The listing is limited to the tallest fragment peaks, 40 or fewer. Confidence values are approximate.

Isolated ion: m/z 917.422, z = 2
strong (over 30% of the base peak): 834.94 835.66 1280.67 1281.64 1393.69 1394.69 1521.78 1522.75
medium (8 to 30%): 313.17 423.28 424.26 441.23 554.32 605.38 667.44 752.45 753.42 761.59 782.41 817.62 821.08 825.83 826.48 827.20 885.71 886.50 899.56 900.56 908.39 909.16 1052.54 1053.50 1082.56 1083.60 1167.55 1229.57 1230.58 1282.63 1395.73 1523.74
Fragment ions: b12 at 1393.69, b14(2+) at 834.94, b12 13C at 1394.69, b11 at 1280.67, b13 at 1521.78, b13 13C at 1522.75, b11 13C at 1281.64, b6 at 752.45, y3 at 441.23, y9 at 1082.56, y4 at 554.32, b6 13C at 753.42, y2 at 313.17, b9 at 1052.54, b10 at 1167.55, y10 at 1229.57, y3-H2O at 423.28, b5 at 605.38, b13(2+) at 761.59, y9 13C at 1083.60, b9 13C at 1053.50, y5 at 667.44, precursor-H2O(2+) at 908.39, y6 at 782.41, y10 13C at 1230.58
Possible peptides:
- HLPQEFGDQDLLQM[Oxidation]F, probability 50%
- HLPQEFGDQDILQM[Oxidation]F, probability 50%

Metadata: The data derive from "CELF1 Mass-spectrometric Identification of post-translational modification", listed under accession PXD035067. The sample analysed here came from Homo sapiens. The study asks how phosphorylation controls the stability of the RNA-binding protein CELF1 during epithelial-to-mesenchymal transition of breast epithelial cells. GFP-tagged CELF1 was expressed in MCF-10A cells treated with TGF-beta and the proteasome inhibitor MG-132, pulled down with GFP-trap, gel-purified and digested separately with trypsin or chymotrypsin to map post-translational modification sites. Conditions of this sample: strain: MCF-10A; material: cells, GFP-CELF1 immunoprecipitate gel band; genotype: overexpression of GFP-tagged wild-type CELF1; extract: chymotrypsin digest. Protease for the digest: chymotrypsin. Mass spectrometer: Orbitrap Fusion Lumos. Fragmentation method: CID. Fragment tolerance: 0.5 m/z.